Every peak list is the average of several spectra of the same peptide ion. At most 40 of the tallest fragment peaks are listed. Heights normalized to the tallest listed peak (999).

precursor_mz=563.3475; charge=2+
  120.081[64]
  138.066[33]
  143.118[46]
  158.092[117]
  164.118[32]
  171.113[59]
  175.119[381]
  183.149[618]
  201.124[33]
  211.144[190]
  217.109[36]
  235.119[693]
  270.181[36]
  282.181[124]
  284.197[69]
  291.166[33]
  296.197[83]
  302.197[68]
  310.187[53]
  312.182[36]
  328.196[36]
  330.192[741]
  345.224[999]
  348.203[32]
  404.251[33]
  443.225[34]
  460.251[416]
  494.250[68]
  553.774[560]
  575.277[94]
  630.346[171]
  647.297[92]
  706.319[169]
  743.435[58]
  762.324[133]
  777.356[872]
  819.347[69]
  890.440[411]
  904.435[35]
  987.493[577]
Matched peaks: y(3) at 291.166, y(4) at 404.251, y(6) at 630.346, y(7) at 743.435, b(2) at 171.113, b(3) at 284.197, a(2) at 143.118
Top hit: IGLVIPELSGK
Conf.: high, 90%
Other possibilities: n/a
Modified residues: none
Formula: C52H92N12O15
Monoisotopic mass: 1124.6805 Da
Bonds covered: 6 of 10

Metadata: Species of origin: Escherichia coli. Fragmentation technique: HCD.